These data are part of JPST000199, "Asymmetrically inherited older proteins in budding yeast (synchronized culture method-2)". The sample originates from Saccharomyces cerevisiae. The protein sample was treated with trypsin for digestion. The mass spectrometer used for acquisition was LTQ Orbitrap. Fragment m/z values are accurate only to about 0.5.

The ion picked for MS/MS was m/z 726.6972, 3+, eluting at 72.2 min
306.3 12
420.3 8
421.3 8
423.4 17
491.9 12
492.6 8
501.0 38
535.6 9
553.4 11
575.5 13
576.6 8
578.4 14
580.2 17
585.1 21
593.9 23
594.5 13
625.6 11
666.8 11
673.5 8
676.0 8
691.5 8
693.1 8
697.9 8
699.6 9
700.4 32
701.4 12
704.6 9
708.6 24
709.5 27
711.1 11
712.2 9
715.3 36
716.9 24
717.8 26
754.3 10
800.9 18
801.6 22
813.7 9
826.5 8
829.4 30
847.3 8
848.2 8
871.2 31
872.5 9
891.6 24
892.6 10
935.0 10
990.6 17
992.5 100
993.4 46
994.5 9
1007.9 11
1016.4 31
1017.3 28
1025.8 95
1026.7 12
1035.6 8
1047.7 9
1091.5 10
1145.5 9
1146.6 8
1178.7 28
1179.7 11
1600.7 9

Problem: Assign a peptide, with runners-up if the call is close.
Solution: KGTYKPPIDSVYEFDQYK
Probability: 99%

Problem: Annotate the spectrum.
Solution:
mz,ion
553.4,y4
700.4,y5
829.4,y6
992.5,y7
1091.5,y8
1178.7,y9
1600.7,y13
800.9,y13^2
1025.8,y17^2
578.4,b5
501.0,b9^2
593.9,b11^2
813.7,b14^2
871.2,b15^2
935.0,b16^2
1016.4,b17^2
420.3,y3-H2O
491.9,b9-H2O^2
701.4,y5 13C
993.4,y7 13C
1179.7,y9 13C